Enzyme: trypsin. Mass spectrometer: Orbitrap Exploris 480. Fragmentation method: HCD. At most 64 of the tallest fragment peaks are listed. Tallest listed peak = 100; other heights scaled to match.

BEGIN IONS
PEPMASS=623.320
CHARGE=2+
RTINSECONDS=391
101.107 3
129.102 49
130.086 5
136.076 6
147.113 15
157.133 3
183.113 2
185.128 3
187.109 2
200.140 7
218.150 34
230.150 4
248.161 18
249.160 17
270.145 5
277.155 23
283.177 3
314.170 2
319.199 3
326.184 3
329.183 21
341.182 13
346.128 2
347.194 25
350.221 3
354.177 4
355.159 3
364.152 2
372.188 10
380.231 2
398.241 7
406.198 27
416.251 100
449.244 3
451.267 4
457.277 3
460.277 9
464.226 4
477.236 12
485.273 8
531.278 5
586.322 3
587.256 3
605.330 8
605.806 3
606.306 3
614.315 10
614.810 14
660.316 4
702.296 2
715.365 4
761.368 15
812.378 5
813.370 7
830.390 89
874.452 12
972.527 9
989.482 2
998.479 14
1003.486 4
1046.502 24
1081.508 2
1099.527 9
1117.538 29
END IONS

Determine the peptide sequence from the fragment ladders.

Given a precursor m/z of 623.320 and a charge of 2+, the neutral mass equals 1244.625 Da.

Stepping through the y ions from the C-terminus, beginning from water plus a proton (19.018):
y1 147.113: +128.095 = K
y2 248.161: +101.048 = T
y3 319.199: +71.038 = A
y4 416.251: +97.052 = P
y5 531.278: +115.027 = D
y6 660.316: +129.038 = E
y7 761.368: +101.052 = T
y8 874.452: +113.084 = L/I
y9 989.482: +115.030 = D
y10 1046.502: +57.020 = G
y11 1117.538: +71.036 = A
Going from the last y ion to the whole peptide (MH+): 128.09 = K

b ladder from the N-terminus, baseline proton = 1.007:
b2 200.140: +199.133 = a gap consistent with A + K
b4 372.188: +172.048 = a gap consistent with D + G
b5 485.273: +113.085 = L/I
b6 586.322: +101.049 = T
b7 715.365: +129.043 = E
b8 830.390: +115.025 = D
b10 998.479: +168.089 = a gap consistent with A + P
b11 1099.527: +101.048 = T
Remaining mass between the last b ion and MH+ - H2O: 128.10 = K

The peptide KAGDITEDPATK is the match, with a theoretical mass of 1244.625 Da. The mass differences alone cannot distinguish L from I.

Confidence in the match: 99%
Ions assigned: {"101.107": "a1", "129.102": "y1-H2O", "130.086": "y1-NH3", "147.113": "y1", "183.113": "b2-NH3", "200.140": "b2", "230.150": "y2-H2O", "248.161": "y2", "270.145": "int(PAT)", "319.199": "y3", "346.128": "int(TED)", "354.177": "b4-H2O", "355.159": "b4-NH3", "372.188": "b4", "398.241": "y4-H2O", "416.251": "y4", "457.277": "a5", "464.226": "b9²⁺", "485.273": "b5", "531.278": "y5", "586.322": "b6", "614.315": "p-H2O²⁺", "614.810": "p-NH3²⁺", "660.316": "y6", "715.365": "b7", "761.368": "y7", "812.378": "b8-H2O", "813.370": "b8-NH3", "830.390": "b8", "874.452": "y8", "989.482": "y9", "998.479": "b10", "1046.502": "y10", "1081.508": "b11-H2O", "1099.527": "b11", "1117.538": "y11"}